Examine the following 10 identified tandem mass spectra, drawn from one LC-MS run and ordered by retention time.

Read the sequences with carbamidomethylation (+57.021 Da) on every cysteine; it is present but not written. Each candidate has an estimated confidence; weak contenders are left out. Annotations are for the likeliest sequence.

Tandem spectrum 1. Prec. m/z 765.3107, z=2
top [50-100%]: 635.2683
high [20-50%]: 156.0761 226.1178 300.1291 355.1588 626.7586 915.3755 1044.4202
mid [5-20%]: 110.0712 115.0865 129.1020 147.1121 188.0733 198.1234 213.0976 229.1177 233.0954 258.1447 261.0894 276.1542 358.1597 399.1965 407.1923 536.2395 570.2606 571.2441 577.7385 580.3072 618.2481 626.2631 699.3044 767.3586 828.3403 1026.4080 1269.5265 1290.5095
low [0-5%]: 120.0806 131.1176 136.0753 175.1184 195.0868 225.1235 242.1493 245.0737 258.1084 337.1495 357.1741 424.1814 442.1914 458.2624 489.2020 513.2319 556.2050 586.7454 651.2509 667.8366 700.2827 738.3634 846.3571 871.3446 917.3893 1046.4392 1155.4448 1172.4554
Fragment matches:
156.0761  y1 +H
213.0976  y2 +G
300.1291  y3 +S
399.1965  y4 +V
570.2606  y6 +GN
699.3044  y7 +E
828.3403  y8 +E
915.3755  y9 +S
1044.4202  y10 +E
586.7454  y11(2+) +Q
1269.5265  y12 +P
635.2683  y12(2+)
261.0894  b2 +ME
195.0868  y2-18
1026.4080  y10-18
1155.4448  y11-17
577.7385  y11-18(2+)
626.2631  y12-18(2+)
626.7586  y12-17(2+)
233.0954  a2
198.1234  internal PQ-28
226.1178  internal PQ
258.1084  internal QE
337.1495  internal EPQ-18
355.1588  internal EPQ
442.1914  internal PQES
110.0712  immonium H
Plausible peptides:
#1 MEPQESEEGNVSGH (very high)
Modified residues: none | Molecular formula: C60H92N18O27S | Residues the ladder does not order: M1-E2, G9-N10

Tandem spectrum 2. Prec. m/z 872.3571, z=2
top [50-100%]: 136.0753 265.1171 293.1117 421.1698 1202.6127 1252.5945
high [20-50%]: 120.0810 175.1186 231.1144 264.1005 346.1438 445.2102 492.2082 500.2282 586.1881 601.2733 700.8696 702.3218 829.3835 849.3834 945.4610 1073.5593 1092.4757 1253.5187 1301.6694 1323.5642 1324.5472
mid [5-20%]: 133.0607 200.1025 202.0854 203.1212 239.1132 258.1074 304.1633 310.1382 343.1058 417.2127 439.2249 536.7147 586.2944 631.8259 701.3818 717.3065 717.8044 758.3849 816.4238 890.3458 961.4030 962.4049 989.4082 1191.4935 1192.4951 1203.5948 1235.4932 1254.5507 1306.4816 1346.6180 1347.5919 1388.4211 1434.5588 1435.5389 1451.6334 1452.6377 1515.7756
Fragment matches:
133.0607  y1 +N
264.1005  y2 +M
500.2282  y4 +HV
601.2733  y5 +T
702.3218  y6 +T
849.3834  y7 +F
1092.4757  y9 +NE
293.1117  b2 +YE
421.1698  b3 +Q
492.2082  b4 +A
346.1438  y3-17
961.4030  y8-17
1235.4932  y10-17
1434.5588  y12-17
717.3065  y12-18(2+)
265.1171  a2
200.1025  internal QA
203.1212  internal VM-28
231.1144  internal VM
239.1132  internal TH
258.1074  internal EQ
120.0810  immonium F
136.0753  immonium Y
717.8044  y12-18(2+)+i
962.4049  y8-17+i
Plausible peptides:
#1 YEQACNEFTTHVMN (very high)
Modified residues: only the fixed ones | Molecular formula: C73H106N20O26S2 | Residues the ladder does not order: Y1-E2, N6-E7, H11-V12

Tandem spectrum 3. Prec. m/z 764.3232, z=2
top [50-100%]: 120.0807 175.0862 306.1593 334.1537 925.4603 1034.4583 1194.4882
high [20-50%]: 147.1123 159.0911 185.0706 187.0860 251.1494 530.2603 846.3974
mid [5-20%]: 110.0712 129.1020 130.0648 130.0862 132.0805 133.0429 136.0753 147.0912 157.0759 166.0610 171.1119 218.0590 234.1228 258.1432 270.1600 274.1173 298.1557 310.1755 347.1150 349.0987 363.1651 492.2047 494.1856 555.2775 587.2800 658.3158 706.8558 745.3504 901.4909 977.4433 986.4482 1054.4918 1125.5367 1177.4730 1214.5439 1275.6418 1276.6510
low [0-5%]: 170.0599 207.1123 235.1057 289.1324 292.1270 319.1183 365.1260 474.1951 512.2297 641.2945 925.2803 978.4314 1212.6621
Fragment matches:
147.1123  y1 +K
310.1755  y2 +Y
530.2603  y4 +GY
658.3158  y5 +Q
745.3504  y6 +S
846.3974  y7 +T
977.4433  y8 +M
1034.4583  y9 +G
1194.4882  y10 +C
334.1537  b2 +FW
494.1856  b3 +C
129.1020  y1-18
130.0862  y1-17
641.2945  y5-17
1177.4730  y10-17
306.1593  a2
218.0590  internal CG
347.1150  internal WC
349.0987  internal CGM
120.0807  immonium F
133.0429  immonium C(cam)
136.0753  immonium Y
159.0911  immonium W
Plausible peptides:
#1 FWCGMTSQGYYK (very high)
Modified residues: only the fixed ones | Molecular formula: C70H94N16O19S2 | Residues the ladder does not order: F1-W2, G9-Y10

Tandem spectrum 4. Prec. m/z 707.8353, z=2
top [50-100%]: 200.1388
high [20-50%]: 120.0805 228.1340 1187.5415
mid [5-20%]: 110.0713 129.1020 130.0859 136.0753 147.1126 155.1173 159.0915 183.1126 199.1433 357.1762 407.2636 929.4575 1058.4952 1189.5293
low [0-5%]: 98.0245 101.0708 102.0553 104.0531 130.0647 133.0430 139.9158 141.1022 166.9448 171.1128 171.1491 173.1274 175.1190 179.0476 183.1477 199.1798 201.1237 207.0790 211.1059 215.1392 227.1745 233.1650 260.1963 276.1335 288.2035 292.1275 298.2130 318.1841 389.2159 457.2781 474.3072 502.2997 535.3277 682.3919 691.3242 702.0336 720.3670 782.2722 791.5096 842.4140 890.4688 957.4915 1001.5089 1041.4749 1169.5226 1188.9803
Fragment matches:
147.1126  y1 +K
260.1963  y2 +L
407.2636  y3 +F
535.3277  y4 +Q
682.3919  y5 +F
842.4140  y6 +C
929.4575  y7 +S
1058.4952  y8 +E
1187.5415  y9 +E
228.1340  b2 +NI
357.1762  b3 +E
129.1020  y1-18
130.0859  y1-17
1041.4749  y8-17
1169.5226  y9-18
211.1059  b2-17
200.1388  a2
276.1335  internal FQ
389.2159  internal QFL
101.0708  immonium Q
102.0553  immonium E
120.0805  immonium F
133.0430  immonium C(cam)
Plausible peptides:
#1 NIEESCFQFLK (very high)
Modified residues: only the fixed ones | Molecular formula: C63H95N15O20S | Residues the ladder does not order: N1-I2

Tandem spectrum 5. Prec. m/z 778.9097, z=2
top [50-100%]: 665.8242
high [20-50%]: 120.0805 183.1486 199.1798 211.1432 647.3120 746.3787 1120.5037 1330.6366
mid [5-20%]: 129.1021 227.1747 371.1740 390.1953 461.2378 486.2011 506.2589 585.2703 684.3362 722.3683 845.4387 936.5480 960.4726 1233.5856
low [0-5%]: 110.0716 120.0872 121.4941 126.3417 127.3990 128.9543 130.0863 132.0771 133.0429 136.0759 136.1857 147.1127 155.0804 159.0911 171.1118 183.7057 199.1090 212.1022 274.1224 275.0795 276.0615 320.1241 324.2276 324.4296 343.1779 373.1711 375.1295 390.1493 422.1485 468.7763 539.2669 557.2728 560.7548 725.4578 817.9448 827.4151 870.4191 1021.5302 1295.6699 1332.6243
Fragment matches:
147.1127  y1 +K
390.1953  y3 +NE
461.2378  y4 +A
647.3120  y5 +W
746.3787  y6 +V
845.4387  y7 +V
960.4726  y8 +D
1120.5037  y9 +C
560.7548  y9(2+)
1233.5856  y10 +L
1330.6366  y11 +P
665.8242  y11(2+)
722.3683  y12(2+) +L
227.1747  b2 +IL
324.2276  b3 +P
129.1021  y1-18
130.0863  y1-17
373.1711  y3-17
199.1798  a2
183.1486  internal LP-28
211.1432  internal LP
274.1224  internal LC
276.0615  internal CD
371.1740  internal PLC
375.1295  internal CDV
486.2011  internal PLCD
585.2703  internal PLCDV
684.3362  internal PLCDVV
133.0429  immonium C(cam)
159.0911  immonium W
Plausible peptides:
#1 ILPLCDVVWANEK (very high)
Modified residues: only the fixed ones | Molecular formula: C71H113N17O20S | Residues the ladder does not order: N11-E12

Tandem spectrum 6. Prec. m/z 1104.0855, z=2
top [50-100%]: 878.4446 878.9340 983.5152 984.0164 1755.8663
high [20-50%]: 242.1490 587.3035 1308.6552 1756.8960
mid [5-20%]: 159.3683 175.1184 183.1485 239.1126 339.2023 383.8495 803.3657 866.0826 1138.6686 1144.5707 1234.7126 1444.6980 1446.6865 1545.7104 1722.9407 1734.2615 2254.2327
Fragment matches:
175.1184  y1 +R
587.3035  y5
803.3657  y7 +TD
1144.5707  y10 +ELV
1444.6980  y12 +HY
1755.8663  y15 +PLT
878.4446  y15(2+)
983.5152  y17(2+) +PL
242.1490  b2 +LQ
339.2023  b3 +P
239.1126  internal TH
984.0164  y17(2+)+i
Plausible peptides:
#1 LQPLPLTHYELVTDAFGHR (high)
Modified residues: none | Molecular formula: C102H155N27O28 | Residues the ladder does not order: L1-Q2, P5-T7, H8-Y9, E10-V12, T13-D14, A15-H18

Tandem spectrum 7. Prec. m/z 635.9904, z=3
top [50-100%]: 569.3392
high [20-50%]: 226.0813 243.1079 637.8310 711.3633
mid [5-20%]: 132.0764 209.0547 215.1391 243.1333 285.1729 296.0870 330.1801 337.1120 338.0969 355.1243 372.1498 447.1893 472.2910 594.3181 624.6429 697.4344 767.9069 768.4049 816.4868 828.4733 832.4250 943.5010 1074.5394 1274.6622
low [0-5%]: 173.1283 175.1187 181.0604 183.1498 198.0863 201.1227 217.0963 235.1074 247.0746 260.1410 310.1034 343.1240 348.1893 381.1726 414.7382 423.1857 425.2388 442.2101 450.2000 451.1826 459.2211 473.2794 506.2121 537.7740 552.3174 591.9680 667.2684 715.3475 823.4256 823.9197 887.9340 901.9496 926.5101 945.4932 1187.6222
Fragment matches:
175.1187  y1 +R
472.2910  y4 +PIS
569.3392  y5 +P
285.1729  y5(2+)
697.4344  y6 +K
828.4733  y7 +M
414.7382  y7(2+)
943.5010  y8 +D
1074.5394  y9 +M
537.7740  y9(2+)
1187.6222  y10 +L
594.3181  y10(2+)
1274.6622  y11 +S
637.8310  y11(2+)
711.3633  y12(2+) +F
767.9069  y13(2+) +L
243.1079  b2 +NQ
372.1498  b3 +E
832.4250  b7
552.3174  y5-17
823.4256  y14-18(2+)
823.9197  y14-17(2+)
226.0813  b2-17
355.1243  b3-17
173.1283  internal SL-28
201.1227  internal SL
215.1391  internal EL-28
217.0963  internal FS-18
235.1074  internal FS
243.1333  internal EL
247.0746  internal MD
260.1410  internal MK
330.1801  internal LFS-18
348.1893  internal LFS
447.1893  internal SLMD
506.2121  internal MDMK
768.4049  y13(2+)+i
Plausible peptides:
#1 NQELFSLMDMKPPISR (very high)
Modified residues: none | Molecular formula: C83H136N22O25S2 | Residues the ladder does not order: N1-Q2, P13-S15

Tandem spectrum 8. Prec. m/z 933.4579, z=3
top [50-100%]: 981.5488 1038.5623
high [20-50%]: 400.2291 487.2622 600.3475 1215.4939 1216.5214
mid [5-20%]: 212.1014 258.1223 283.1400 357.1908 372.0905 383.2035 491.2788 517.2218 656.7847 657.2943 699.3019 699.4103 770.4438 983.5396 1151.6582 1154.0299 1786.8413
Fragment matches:
400.2291  y3 +PQR
487.2622  y4 +S
600.3475  y5 +L
699.4103  y6 +V
770.4438  y7 +A
981.5488  y9 +PN
491.2788  y9(2+)
1038.5623  y10 +G
1151.6582  y11 +L
258.1223  b2 +WA
357.1908  b3 +V
517.2218  b4 +C
1215.4939  b11
383.2035  y3-17
212.1014  internal PN
283.1400  internal PNA
Plausible peptides:
#1 WAVCPSAEAQDPFSTLGPNAVLSPQR (high)
Modified residues: only the fixed ones | Molecular formula: C123H188N34O39S | Residues the ladder does not order: W1-A2, P5-D11, P12-T15, P18-N19, P24-R26

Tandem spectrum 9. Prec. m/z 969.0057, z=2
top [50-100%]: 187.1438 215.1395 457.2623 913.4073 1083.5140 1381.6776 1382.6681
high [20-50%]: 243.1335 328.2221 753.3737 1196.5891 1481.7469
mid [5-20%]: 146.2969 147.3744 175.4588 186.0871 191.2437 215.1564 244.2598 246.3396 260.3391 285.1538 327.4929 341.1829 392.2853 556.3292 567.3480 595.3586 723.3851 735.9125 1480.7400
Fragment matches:
753.3737  y7
913.4073  y8 +C
1083.5140  y10 +AV
1196.5891  y11 +I
1381.6776  y13 +GQ
1480.7400  y14 +V
215.1395  b2 +TL
328.2221  b3 +L
457.2623  b4 +E
556.3292  b5 +V
187.1438  a2
186.0871  internal GQ
243.1335  internal LE
285.1538  internal VGQ
1481.7469  y14+i
Plausible peptides:
#1 TLLEVGQIAVCSFGESVK (high)
Modified residues: only the fixed ones | Molecular formula: C85H141N21O28S | Residues the ladder does not order: T1-L2, G6-Q7, A9-V10, S12-K18

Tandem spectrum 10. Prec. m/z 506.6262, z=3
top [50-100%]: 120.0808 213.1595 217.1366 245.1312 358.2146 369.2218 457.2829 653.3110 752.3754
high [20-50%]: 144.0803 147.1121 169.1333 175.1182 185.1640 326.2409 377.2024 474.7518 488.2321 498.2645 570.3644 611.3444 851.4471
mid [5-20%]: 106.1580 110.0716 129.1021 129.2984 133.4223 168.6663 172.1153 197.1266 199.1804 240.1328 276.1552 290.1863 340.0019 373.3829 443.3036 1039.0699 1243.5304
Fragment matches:
147.1121  y1 +K
276.1552  y2 +E
377.2024  y3 +T
653.3110  y5 +FE
752.3754  y6 +V
851.4471  y7 +V
474.7518  y8(2+) +P
245.1312  b2 +MI
358.2146  b3 +L
457.2829  b4 +V
570.3644  b5 +L
129.1021  y1-18
488.2321  y4-18
217.1366  a2
169.1333  internal PV-28
185.1640  internal LV-28
197.1266  internal PV
213.1595  internal LV
326.2409  internal ILV
120.0808  immonium F
Plausible peptides:
#1 MILVLPVVFETEK (very high)
Modified residues: none | Molecular formula: C72H120N14O19S | Residues the ladder does not order: M1-I2, F9-E10

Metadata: Sample species: Homo sapiens. Sample details: strain: K562; treatment: none (nuclear proteome); extract: nuclear extract, FASP digest; method: label-free, SAX fractionation; fraction: SAX pH 6. MS2 fragmentation method: HCD.